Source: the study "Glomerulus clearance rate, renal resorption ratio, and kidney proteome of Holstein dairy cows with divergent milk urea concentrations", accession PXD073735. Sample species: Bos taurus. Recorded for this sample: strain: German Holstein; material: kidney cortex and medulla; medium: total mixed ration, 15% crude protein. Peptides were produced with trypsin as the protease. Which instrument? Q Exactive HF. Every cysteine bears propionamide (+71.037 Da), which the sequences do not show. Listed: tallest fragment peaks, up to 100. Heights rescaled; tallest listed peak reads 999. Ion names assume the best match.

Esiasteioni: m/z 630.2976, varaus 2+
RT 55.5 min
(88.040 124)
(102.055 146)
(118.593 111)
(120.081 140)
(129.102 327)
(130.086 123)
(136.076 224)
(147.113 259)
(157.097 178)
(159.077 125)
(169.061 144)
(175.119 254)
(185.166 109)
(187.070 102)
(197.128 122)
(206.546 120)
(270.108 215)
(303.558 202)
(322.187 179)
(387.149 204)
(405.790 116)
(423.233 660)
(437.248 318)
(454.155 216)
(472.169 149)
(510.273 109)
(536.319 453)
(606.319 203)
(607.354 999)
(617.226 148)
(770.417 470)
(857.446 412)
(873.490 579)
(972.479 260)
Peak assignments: [(175.119, "y1"), (322.187, "y2"), (423.233, "y3"), (536.319, "y4"), (607.354, "y5"), (770.417, "y6"), (857.446, "y7"), (972.479, "y8"), (187.070, "b2"), (169.061, "b2-H2O"), (270.108, "b3-H2O"), (472.169, "b5-H2O"), (102.055, "a1"), (159.077, "a2"), (88.040, "imm D"), (120.081, "imm F"), (136.076, "imm Y")]
Ranked matches:
- EGTDSYAITFR (prob. 0.99)
Modifications: none | Chemical formula: C55H82N14O20 | Backbone bonds with an ion: 9 of 10 | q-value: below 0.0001 | Source protein: 1-phosphatidylinositol 4,5-bisphosphate phosphodiesterase gamma (PLCG2, A0AAA9S613) | Taxon: Bos taurus | Residues whose order the peaks leave open: E1-G2